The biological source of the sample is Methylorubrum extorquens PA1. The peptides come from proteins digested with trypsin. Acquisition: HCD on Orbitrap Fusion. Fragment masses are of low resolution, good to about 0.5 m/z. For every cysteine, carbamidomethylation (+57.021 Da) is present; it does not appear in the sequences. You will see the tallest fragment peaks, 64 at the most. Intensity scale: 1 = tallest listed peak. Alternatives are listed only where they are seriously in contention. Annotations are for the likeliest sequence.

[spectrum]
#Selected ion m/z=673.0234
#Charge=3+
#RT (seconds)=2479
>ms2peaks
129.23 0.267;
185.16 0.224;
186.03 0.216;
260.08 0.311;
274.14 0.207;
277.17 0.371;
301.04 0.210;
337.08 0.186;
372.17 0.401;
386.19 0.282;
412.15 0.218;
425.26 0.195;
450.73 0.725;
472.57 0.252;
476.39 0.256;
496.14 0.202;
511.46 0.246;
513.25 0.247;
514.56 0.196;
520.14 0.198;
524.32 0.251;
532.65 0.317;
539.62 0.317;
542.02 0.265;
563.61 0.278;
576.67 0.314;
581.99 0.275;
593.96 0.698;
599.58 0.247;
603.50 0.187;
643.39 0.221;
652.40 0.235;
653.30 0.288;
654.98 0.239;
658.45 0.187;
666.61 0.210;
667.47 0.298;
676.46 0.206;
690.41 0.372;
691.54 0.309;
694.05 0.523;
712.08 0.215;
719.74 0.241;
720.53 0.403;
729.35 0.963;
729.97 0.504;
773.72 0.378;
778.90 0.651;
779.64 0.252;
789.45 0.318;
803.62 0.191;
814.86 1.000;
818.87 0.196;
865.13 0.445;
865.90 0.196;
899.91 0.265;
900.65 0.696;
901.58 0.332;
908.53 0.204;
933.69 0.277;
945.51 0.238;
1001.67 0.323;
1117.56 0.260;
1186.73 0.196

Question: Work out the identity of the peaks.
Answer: y2+ (274.14), y4+ (532.65), y5+ (603.50), y6+ (690.41), y7+ (803.62), y8+ (900.65), y9+ (1001.67), y11+ (1186.73), y11++ (593.96), y12++ (643.39), y13++ (694.05), y14++ (729.35), y15++ (778.90), y16++ (814.86), y17++ (865.13), y18++ (908.53), b13+ (1117.56), parent-H2O+++ (667.47), y8+ isotope (901.58)

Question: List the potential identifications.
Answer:
#1 GGSSTAVATVGKTPISAEEVR - 99%

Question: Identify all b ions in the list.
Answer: b13.

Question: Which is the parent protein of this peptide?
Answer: Parvulin-like PPIase (KEC54_26695, A0AAX3WEU1), residues 40 to 60 (shared; other genes: 2).

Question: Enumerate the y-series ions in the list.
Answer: y2, y4, y5, y6, y7, y8, y9, y11, y12, y13, y14, y15, y16, y17 and y18.